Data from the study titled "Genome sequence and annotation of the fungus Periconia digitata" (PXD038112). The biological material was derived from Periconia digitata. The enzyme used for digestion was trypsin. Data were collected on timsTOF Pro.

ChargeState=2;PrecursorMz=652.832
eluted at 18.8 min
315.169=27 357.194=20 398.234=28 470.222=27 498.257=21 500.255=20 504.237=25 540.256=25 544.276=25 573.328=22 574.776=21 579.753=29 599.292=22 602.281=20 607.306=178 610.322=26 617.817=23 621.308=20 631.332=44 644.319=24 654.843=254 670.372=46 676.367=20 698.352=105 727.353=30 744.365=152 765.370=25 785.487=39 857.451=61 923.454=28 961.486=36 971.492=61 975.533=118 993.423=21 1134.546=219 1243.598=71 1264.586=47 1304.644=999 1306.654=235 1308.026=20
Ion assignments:
* 544.28 = b5-NH3
* 607.31 = y5
* 644.32 = parent-NH3²⁺
* 698.35 = b6
* 744.37 = y6
* 857.45 = y7
* 971.49 = y8
* 1134.55 = y9
Best candidate: AVYNLHPSFEK
Chance of being right: 99%
Molecular formula: C61H89N15O17
Backbone bonds with an ion: 5 of 10
Source protein: YEATS domain-containing protein (PDIGIT_LOCUS5798, A0A9W4UAN2)
Position in protein: 150-160
Measured neutral mass: 1303.649 Da